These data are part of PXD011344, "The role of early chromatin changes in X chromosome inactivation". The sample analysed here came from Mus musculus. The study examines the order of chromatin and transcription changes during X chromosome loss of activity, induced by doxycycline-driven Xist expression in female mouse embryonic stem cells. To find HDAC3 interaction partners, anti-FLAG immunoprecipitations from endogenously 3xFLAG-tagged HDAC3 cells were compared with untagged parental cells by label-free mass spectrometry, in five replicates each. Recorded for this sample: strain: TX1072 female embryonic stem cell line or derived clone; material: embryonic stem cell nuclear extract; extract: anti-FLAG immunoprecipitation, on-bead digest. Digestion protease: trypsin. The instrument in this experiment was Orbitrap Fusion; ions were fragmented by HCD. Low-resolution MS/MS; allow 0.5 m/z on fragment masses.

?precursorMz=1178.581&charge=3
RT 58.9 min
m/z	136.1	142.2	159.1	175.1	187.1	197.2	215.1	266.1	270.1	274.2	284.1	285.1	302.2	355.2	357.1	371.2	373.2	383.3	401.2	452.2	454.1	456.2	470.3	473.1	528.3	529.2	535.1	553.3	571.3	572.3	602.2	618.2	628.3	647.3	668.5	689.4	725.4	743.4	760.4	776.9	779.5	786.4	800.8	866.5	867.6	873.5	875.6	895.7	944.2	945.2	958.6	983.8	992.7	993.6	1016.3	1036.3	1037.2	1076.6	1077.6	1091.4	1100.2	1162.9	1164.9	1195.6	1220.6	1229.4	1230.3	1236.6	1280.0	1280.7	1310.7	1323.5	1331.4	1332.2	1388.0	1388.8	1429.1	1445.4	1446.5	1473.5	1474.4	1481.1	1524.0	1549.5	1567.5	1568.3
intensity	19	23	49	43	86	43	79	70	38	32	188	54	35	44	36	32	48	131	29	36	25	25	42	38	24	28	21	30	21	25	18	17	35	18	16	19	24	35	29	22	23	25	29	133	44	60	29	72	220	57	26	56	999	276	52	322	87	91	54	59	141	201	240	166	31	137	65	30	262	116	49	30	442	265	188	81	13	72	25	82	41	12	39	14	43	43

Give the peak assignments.
m/z 175.1: y1
m/z 668.5: y5
m/z 866.5: y7
m/z 1076.6: y9
m/z 1310.7: y11
m/z 944.2: y16^2
m/z 992.7: y17^2
m/z 1036.3: y18^2
m/z 1100.2: y19^2
m/z 1164.9: y20^2
m/z 1229.4: y21^2
m/z 1280.0: y22^2
m/z 1331.4: y23^2
m/z 1388.0: y24^2
m/z 1473.5: y26^2
m/z 1524.0: y27^2
m/z 1567.5: y28^2
m/z 215.1: b2
m/z 302.2: b3
m/z 401.2: b4
m/z 760.4: b8
m/z 873.5: b9
m/z 197.2: b2-18
m/z 284.1: b3-18
m/z 383.3: b4-18
m/z 470.3: b5-18
m/z 571.3: b6-18
m/z 628.3: b7-18
m/z 743.4: b8-17
m/z 187.1: a2
m/z 274.2: a3
m/z 136.1: immonium Y
m/z 867.6: y7 isotope

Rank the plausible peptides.
ITSVSTGNLCTEEQSPPPRPEAYPIPTQTYTR
Reliability: 0.99
Close rivals: none found

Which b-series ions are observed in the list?
b2, b3, b4, b8 and b9.

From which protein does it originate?
Afadin (Afdn, Q9QZQ1), residues 1197 to 1228.

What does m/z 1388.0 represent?
m/z 1388.0: y24^2, the last 24 residues (LCTEEQSPPPRPEAYPIPTQTYTR), charge 2+.

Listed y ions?
y1, y5, y7, y9, y11, y16, y17, y18, y19, y20, y21, y22, y23, y24, y26, y27 and y28.